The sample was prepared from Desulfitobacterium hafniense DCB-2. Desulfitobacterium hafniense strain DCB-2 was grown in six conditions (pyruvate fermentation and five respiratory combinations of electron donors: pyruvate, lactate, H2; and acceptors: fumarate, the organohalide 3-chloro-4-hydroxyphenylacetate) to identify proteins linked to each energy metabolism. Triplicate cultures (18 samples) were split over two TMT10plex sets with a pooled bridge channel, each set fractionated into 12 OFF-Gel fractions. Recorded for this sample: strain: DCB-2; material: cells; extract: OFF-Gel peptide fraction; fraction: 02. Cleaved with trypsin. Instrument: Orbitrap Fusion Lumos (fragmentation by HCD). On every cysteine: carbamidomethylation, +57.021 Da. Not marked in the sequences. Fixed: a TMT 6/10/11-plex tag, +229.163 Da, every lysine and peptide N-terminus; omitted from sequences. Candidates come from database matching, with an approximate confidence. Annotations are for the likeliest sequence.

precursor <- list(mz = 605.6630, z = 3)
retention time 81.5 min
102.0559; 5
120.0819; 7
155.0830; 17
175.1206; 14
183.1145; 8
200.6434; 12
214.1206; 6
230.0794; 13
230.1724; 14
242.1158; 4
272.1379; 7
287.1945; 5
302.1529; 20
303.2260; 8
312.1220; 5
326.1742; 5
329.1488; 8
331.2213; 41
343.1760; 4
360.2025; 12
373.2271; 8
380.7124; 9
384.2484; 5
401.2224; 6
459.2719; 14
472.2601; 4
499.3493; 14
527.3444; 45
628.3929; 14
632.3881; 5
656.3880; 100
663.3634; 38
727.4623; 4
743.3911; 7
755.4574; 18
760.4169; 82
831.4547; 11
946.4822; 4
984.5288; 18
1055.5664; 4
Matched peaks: {"imm(E)": 102.0559, "imm(F)": 120.0819, "int(PG)": 155.0830, "y1": 175.1206, "int(VN)": 214.1206, "int(ND)": 230.0794, "intact tag": 230.1724, "y2-NH3": 272.1379, "int(PGF)": 302.1529, "a1": 303.2260, "int(PVE)": 326.1742, "int(VND)": 329.1488, "b1": 331.2213, "y3-NH3": 343.1760, "y3": 360.2025, "y7(2+)": 380.7124, "int(PGFV)": 401.2224, "y4": 459.2719, "int(PGFVA)": 472.2601, "a3": 499.3493, "b3": 527.3444, "a4": 628.3929, "b4": 656.3880, "y6": 663.3634, "a5": 727.4623, "y7-NH3": 743.3911, "b5": 755.4574, "y7": 760.4169, "y8": 831.4547, "y9": 946.4822, "b7": 984.5288, "b8": 1055.5664}
Best candidate: TPVEVNDAPGFVANR (prob. 99%)
Precursor error: +8.0 ppm; Matched intensity: 92%; Backbone bonds with an ion: 11 of 14; Order not shown by the fragments: P2-V3, G10-F11, A13-N14